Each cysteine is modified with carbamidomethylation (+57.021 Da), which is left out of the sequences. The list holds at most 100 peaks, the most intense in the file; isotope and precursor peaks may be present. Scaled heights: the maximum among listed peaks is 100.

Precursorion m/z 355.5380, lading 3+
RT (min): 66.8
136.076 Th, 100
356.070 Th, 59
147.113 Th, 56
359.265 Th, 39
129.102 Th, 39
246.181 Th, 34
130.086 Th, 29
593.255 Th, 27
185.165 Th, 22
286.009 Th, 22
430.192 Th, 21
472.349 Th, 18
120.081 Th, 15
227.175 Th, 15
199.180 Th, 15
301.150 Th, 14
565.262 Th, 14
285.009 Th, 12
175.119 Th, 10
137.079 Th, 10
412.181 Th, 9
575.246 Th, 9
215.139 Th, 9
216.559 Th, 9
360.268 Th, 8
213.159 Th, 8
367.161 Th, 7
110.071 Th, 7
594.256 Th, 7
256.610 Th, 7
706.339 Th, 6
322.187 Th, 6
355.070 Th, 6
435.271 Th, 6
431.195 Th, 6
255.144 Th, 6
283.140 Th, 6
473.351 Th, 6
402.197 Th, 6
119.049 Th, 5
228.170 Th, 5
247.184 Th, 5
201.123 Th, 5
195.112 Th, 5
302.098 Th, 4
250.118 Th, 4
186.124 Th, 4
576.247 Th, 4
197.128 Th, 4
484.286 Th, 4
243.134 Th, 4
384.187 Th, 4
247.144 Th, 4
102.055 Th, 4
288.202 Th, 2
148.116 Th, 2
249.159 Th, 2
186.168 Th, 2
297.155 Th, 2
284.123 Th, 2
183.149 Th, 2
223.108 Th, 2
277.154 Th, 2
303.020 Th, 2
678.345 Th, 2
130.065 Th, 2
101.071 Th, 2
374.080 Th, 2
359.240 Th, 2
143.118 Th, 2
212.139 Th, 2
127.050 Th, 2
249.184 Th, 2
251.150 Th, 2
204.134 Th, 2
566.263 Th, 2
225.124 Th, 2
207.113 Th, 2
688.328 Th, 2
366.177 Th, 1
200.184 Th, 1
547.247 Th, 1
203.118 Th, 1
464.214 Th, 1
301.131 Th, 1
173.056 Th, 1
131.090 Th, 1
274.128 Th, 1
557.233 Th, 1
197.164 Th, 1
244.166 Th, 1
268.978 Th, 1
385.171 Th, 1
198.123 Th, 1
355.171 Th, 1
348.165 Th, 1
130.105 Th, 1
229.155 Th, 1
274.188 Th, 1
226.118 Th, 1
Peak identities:
- 147.11: y1 +K
- 246.18: y2 +V
- 359.27: y3 +L
- 472.35: y4 +L
- 186.12: b2 +KG
- 301.15: b3 +D
- 430.19: b4 +E
- 593.26: b5 +Y
- 706.34: b6 +L
- 129.10: y1-H2O
- 130.09: y1-NH3
- 228.17: y2-H2O
- 229.16: y2-NH3
- 283.14: b3-H2O
- 284.12: b3-NH3
- 412.18: b4-H2O
- 575.25: b5-H2O
- 688.33: b6-H2O
- 402.20: a4
- 565.26: a5
- 678.35: a6
- 173.06: internal-GD
- 185.17: internal-LV-CO
- 199.18: internal-LL-CO
- 213.16: internal-LV
- 227.18: internal-LL
- 249.16: internal-YL-CO
- 277.15: internal-YL
- 302.10: internal-GDE
- 102.06: imm(E)
- 136.08: imm(Y)
- 130.11: y1-H2O isotope
- 131.09: y1-NH3 isotope
- 137.08: imm(Y) isotope
- 148.12: y1 isotope
- 186.17: internal-LV-CO isotope
- 200.18: internal-LL-CO isotope
- 247.18: y2 isotope
- 360.27: y3 isotope
- 431.20: b4 isotope
- 473.35: y4 isotope
- 566.26: a5 isotope
- 576.25: b5-H2O isotope
- 594.26: b5 isotope
Assignment: KGDEYLLVK, secure
Calculated mass: 1063.5914 Da; Error: +0.8 ppm; Measured neutral mass: 1063.592 Da

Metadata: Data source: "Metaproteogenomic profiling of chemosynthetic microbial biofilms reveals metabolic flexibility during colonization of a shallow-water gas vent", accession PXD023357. Experimental condition: organism: microbial mat metagenome (Epsilon- and Gammaproteobacteria); material: filamentous microbial biofilm; setting: shallow-water marine gas vent, about 3 m depth; extract: total protein, Laemmli buffer and urea, in-gel trypsin digest; method: label-free nanoLC-MS/MS, C18, Q Exactive HF, data-dependent acquisition. The digesting enzyme was trypsin.